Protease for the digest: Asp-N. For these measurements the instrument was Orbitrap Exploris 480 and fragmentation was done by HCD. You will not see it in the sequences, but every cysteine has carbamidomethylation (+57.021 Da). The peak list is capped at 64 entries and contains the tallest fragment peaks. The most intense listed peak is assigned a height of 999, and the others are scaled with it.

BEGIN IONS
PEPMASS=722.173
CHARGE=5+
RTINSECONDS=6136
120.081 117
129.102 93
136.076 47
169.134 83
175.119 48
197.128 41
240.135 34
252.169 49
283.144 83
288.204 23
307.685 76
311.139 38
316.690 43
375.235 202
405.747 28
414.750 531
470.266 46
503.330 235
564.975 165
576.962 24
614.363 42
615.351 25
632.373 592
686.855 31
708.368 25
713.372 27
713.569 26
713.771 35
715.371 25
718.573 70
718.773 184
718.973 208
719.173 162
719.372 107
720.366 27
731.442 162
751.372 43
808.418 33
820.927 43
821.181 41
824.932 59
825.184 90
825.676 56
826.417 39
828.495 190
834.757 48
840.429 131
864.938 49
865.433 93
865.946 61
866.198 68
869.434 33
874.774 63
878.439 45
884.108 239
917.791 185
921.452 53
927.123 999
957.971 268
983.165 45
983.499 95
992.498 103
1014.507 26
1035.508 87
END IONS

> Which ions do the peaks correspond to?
[(120.081, "imm. F"), (136.076, "imm. Y"), (169.134, "int. PV-CO"), (175.119, "y1"), (197.128, "int. PV"), (252.169, "y4 2+"), (283.144, "a2"), (288.204, "y2"), (307.685, "y5-H2O 2+"), (311.139, "b2"), (316.690, "y5 2+"), (375.235, "y3"), (405.747, "y7-H2O 2+"), (414.750, "y7 2+"), (470.266, "y8-H2O 2+"), (503.330, "y4"), (564.975, "y14 3+"), (576.962, "b14 3+"), (614.363, "y5-H2O"), (615.351, "y5-NH3"), (632.373, "y5"), (686.855, "b11 2+"), (708.368, "y12-NH3 2+"), (718.573, "prec-H2O 5+"), (718.773, "prec-NH3 5+"), (718.973, "prec-NH3 5+ isotope"), (719.173, "prec-NH3 5+ 2nd isotope"), (719.372, "prec-NH3 5+ 3rd isotope"), (731.442, "y6"), (751.372, "b12 2+"), (828.495, "y7"), (840.429, "b21 3+"), (864.938, "b14 2+"), (865.433, "b14 2+ isotope"), (884.108, "b22 3+"), (927.123, "b23 3+"), (957.971, "b16 2+"), (992.498, "b25 3+"), (1014.507, "b17 2+"), (1035.508, "b26 3+")]

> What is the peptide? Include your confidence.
{"FYTSITRARFEELNADLFRSTMEPVEKSLR": "firm, 99%"}

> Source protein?
Heat shock 70 kDa protein cognate 4 (LOC113506423, A0A7E5WY23), residues 295 to 324; the same sequence is also encoded elsewhere (other genes: 2).

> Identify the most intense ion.
The peak at m/z 927.123 is b23 3+: the first 23 residues (FYTSITRARFEELNADLFRSTME), charge 3+.

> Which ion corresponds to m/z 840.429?
At m/z 840.429 the ion is b21 3+, which denotes the first 21 residues (FYTSITRARFEELNADLFRST), charge 3+.

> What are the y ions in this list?
y1, y2, y3, y4, y5, y6, y7 and y14.